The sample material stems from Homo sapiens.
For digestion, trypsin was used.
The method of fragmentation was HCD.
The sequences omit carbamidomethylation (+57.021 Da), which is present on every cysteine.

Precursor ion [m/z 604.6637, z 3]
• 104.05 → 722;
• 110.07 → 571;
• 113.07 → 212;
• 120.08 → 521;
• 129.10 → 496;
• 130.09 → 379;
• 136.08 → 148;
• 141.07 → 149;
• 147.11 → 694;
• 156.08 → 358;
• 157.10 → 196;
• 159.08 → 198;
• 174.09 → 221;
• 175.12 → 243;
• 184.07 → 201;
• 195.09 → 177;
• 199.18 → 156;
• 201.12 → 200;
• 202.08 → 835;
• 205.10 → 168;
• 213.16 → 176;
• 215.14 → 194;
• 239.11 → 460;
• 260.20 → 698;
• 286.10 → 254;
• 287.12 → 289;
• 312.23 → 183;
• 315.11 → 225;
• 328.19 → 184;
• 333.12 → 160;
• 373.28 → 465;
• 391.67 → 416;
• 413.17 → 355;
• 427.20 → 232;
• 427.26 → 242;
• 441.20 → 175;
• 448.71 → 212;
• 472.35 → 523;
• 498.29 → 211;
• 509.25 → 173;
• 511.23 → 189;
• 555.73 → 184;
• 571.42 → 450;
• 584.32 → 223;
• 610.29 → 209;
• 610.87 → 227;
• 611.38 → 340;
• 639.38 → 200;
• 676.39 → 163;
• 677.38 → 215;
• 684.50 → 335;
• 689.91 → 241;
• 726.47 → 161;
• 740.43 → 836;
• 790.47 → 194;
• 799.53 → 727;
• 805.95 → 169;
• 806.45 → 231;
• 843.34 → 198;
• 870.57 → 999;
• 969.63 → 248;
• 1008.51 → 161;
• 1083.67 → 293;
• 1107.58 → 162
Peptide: (+43.01)-GTMTTGHNVADLVVILK
Match probability: 0.99
Other candidates: none found
Mods: carbamylation on the N-terminus
Formula: C78H134N22O25S
Calculated monoisotopic mass: 1810.9611 Da
Error: +4.5 ppm
Share of listed intensity explained: 68%
Backbone bonds with an ion: 15 of 16
From protein: Interleukin enhancer-binding factor 2 (ILF2, Q12905)
Observed mass: 1810.969 Da
Stretches of unproven order: G1-T2
Fragment annotation:
104.05 M immonium
110.07 H immonium
129.10 y1-H2O
130.09 y1-NH3
141.07 TG-H2O internal
147.11 y1
159.08 TG internal
174.09 a2
184.07 b2-H2O
195.09 GH internal
202.08 b2
213.16 LV internal
260.20 y2
312.23 LVV internal
315.11 b3-H2O
328.19 DLV internal
333.12 b3
373.28 y3
413.17 b8-H2O++
427.26 DLVV internal
472.35 y4
555.73 b11-H2O++
571.42 y5
610.87 y11++
611.38 y11++ isotope
639.38 y12++
684.50 y6
689.91 y13++
740.43 y14++
799.53 y7
805.95 y15++
806.45 y15++ isotope
843.34 b8
870.57 y8
969.63 y9
1083.67 y10